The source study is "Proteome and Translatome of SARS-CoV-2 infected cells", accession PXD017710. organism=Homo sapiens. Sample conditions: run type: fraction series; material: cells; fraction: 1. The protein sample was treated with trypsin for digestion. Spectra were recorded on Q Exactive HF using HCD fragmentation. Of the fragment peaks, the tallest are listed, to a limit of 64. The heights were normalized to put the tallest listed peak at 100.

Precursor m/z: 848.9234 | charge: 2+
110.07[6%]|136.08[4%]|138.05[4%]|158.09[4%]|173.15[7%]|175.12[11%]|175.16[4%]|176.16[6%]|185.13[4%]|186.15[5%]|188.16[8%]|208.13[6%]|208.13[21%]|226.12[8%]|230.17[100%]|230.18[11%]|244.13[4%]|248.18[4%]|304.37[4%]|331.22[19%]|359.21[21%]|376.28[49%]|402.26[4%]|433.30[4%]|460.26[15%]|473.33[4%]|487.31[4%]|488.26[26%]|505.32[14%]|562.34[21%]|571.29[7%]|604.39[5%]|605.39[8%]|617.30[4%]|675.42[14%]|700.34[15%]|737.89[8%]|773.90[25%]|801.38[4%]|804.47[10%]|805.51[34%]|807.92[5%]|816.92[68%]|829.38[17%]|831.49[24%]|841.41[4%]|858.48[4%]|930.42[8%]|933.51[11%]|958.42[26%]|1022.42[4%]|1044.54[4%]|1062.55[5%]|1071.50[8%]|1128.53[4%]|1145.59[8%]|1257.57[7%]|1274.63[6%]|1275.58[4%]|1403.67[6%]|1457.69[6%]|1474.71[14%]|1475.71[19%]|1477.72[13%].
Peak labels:
| m/z | ion |
|---|---|
| 376.28 | y1 |
| 505.32 | y2 |
| 562.34 | y3 |
| 675.42 | y4 |
| 804.47 | y5 |
| 933.51 | y6 |
| 1062.55 | y7 |
| 359.21 | b1 |
| 488.26 | b2 |
| 1022.42 | b6 |
| 487.31 | y2-18 |
| 1044.54 | y7-18 |
| 1145.59 | y8-64 |
| 1274.63 | y9-64 |
| 571.29 | b3-64 |
| 700.34 | b4-64 |
| 829.38 | b5-64 |
| 958.42 | b6-64 |
| 1071.50 | b7-64 |
| 1128.53 | b8-64 |
| 1257.57 | b9-64 |
| 331.22 | a1 |
| 460.26 | a2 |
| 816.92 | precursor-64(2+) |
| 230.17 | cleaved tag |
Best hit: [TMT6plex]-EEM[Oxidation]EEELGEK[TMT6plex] (confidence 99%)
Modifications: a TMT 6/10/11-plex tag on the N-terminus, oxidation on M3 and a TMT 6/10/11-plex tag on K10; Formula: C65[13C]8H119N13[15N]2O28S; Precursor mass error: +2.6 ppm; Matched intensity: 60%; Organism: Homo sapiens; Observed mass: 1695.832 Da